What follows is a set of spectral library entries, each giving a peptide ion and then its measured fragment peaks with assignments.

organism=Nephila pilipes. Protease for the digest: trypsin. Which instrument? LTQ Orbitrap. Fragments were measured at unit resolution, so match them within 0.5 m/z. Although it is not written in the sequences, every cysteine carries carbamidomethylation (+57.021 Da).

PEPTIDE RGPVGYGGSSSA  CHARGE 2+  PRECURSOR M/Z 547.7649
{177.18, 4} [y2+] {228.01, 2} {246.25, 1} {264.00, 2} [y3+] {315.00, 1} {376.23, 1}
{407.46, 1} {408.31, 2} {410.31, 30} [b4+] {416.05, 3} {429.26, 2} {437.05, 2}
{441.88, 5} {447.29, 2} [y6-H2O+] {450.68, 10} {451.39, 2} {459.88, 4} {465.30, 15} [y6+]
{467.43, 5} [b5+] {471.67, 5} {476.16, 3} {476.93, 1} {480.28, 6} {480.96, 6}
{485.38, 40} {486.36, 1} {489.39, 4} {494.17, 65} {494.80, 8} {495.54, 2}
{503.33, 35} [b11++] {511.95, 8} {520.93, 12} {529.83, 100} {531.11, 2} {534.99, 1}
{538.89, 23} [precursor-H2O++] {578.22, 1} {628.21, 4} [y7+] {630.32, 34} [b6+] {631.31, 2} [b6+ isotope] {684.60, 1}
{685.22, 18} [y8+] {687.34, 7} [b7+] {744.42, 7} [b8+] {785.64, 2} {813.46, 2} {831.45, 24} [b9+]
{832.43, 2} [b9+ isotope] {881.35, 3} [y10+] {900.33, 3} [b10-H2O+] {918.39, 32} [b10+] {919.60, 4} {924.43, 2}
Confidence: 0.99